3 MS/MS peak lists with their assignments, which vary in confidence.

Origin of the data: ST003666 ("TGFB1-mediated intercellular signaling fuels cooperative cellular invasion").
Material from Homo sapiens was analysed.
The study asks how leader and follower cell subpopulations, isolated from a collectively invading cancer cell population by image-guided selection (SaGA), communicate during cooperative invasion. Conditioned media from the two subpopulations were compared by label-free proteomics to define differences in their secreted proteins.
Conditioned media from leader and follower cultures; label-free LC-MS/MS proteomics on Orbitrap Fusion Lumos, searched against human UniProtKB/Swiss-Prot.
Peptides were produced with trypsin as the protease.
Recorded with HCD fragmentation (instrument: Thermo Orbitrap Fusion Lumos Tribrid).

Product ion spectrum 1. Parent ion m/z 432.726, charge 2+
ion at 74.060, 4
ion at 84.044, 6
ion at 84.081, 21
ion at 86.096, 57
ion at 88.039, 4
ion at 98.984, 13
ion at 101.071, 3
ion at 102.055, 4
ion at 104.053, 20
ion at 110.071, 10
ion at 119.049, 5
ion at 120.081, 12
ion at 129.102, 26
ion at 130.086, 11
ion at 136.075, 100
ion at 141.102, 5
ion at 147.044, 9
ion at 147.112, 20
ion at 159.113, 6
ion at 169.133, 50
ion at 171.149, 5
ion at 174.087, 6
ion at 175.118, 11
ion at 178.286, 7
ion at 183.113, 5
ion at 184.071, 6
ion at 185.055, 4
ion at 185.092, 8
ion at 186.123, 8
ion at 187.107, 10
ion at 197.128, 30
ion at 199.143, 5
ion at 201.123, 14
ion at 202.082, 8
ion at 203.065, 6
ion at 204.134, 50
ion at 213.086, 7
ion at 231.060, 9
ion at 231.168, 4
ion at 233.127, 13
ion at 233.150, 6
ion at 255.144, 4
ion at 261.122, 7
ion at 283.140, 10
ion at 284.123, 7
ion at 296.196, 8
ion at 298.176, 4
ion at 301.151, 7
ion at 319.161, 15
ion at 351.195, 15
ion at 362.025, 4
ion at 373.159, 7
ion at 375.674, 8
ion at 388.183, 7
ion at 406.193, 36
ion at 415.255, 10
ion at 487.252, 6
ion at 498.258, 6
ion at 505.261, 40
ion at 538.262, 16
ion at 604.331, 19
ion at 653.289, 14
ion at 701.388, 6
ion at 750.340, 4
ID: YPVVSDGK
How sure: 99%
Alternative assignments: none
PTMs: none | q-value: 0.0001 | From protein: Procollagen-lysine,2-oxoglutarate 5-dioxygenase 1 (PLOD1, Q02809)
Peaks accounted for:
84.08: K-NH3 immonium
88.04: D immonium
129.10: y1-H2O+
130.09: y1-NH3+
136.08: Y immonium
147.11: y1+
169.13: int. PV-CO
171.15: int. VV-CO
185.06: int. SD-H2O
186.12: y2-H2O+
187.11: y2-NH3+
197.13: int. PV
199.14: int. VV
203.07: int. SD
204.13: y2+
233.13: a2+
261.12: b2+
296.20: int. PVV
301.15: y3-H2O+
319.16: y3+
351.20: y7++
388.18: y4-H2O+
406.19: y4+
487.25: y5-H2O+
498.26: int. PVVSD
505.26: y5+
604.33: y6+
701.39: y7+

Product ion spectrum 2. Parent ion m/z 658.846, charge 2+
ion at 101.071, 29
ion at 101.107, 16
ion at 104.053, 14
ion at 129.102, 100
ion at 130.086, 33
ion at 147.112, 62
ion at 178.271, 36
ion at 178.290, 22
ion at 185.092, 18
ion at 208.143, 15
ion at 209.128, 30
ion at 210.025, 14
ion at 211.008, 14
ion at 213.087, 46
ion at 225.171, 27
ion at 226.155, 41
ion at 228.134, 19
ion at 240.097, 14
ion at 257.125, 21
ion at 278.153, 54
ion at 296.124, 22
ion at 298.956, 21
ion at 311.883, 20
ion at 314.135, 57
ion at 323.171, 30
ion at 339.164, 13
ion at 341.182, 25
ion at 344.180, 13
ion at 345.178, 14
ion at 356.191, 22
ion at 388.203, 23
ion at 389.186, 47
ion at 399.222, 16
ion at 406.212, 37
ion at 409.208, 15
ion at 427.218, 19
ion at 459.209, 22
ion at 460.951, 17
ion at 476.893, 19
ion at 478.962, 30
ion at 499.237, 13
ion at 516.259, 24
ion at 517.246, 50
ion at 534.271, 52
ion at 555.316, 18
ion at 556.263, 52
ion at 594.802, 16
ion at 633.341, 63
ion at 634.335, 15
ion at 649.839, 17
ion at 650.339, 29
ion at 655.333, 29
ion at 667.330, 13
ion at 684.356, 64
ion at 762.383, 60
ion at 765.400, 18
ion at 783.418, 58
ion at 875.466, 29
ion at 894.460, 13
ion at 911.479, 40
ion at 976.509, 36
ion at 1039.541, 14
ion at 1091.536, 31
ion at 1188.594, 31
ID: KPDTIEVQQMK
How sure: 99%
Alternative assignments: none
PTMs: none | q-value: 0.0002
Peaks accounted for:
101.07: Q immonium
101.11: a1+
104.05: M immonium
129.10: y1-H2O+
130.09: y1-NH3+
147.11: y1+
185.09: int. PD-CO
208.14: b2-H2O+
209.13: b2-NH3+
213.09: int. PD
226.16: b2+
228.13: int. VQ
257.13: int. QQ
278.15: y2+
296.12: int. PDT-H2O
314.14: int. PDT
323.17: b3-H2O+
341.18: b3+
344.18: int. TIE
356.19: int. VQQ
388.20: y3-H2O+
389.19: y3-NH3+
406.21: y3+
427.22: int. PDTI
459.21: int. DTIE
516.26: y4-H2O+
517.25: y4-NH3+
534.27: y4+
555.32: b5+
556.26: int. PDTIE
594.80: y10++
633.34: y5+
649.84: precursor-H2O++
650.34: precursor-NH3++
655.33: int. PDTIEV
667.33: b6-NH3+
684.36: b6+
762.38: y6+
783.42: b7+
875.47: y7+
894.46: b8-NH3+
911.48: b8+
976.51: y8+
1039.54: b9+
1091.54: y9+
1188.59: y10+

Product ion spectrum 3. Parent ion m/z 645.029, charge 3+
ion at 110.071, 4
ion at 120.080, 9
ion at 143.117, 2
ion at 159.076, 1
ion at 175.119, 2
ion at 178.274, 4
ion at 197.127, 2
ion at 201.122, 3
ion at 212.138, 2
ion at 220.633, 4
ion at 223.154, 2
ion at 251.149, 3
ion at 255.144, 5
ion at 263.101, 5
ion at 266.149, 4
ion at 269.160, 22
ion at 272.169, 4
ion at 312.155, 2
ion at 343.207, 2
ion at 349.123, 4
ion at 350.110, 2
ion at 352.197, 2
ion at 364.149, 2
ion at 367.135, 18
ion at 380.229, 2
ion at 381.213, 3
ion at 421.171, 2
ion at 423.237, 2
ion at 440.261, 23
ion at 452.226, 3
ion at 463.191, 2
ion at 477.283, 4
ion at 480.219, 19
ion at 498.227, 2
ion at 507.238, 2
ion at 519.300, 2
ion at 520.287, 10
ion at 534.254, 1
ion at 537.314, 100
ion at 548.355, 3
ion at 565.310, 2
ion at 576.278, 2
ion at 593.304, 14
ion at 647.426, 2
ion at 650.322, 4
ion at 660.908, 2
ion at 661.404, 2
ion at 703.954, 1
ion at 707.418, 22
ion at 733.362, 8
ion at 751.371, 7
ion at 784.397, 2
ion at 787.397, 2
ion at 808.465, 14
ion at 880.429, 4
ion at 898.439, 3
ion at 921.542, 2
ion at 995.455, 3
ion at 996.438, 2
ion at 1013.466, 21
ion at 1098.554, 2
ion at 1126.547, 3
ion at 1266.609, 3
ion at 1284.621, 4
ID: no confident match
Several fragments fit a peptide of similar m/z: DNHLLGTFDLTGIPPAPR, 3+, precursor 645.34. Ions: y1+ 175.12, y2+ 272.17, y3+ 343.21, b3+ 367.14, y4+ 440.26, b4+ 480.22, y5+ 537.31, b5+ 593.30, b6+ 650.32, y7+ 707.42, b7+ 751.37, y8+ 808.47, b8+ 898.44, b9+ 1013.47, b10+ 1126.55, b12+ 1284.62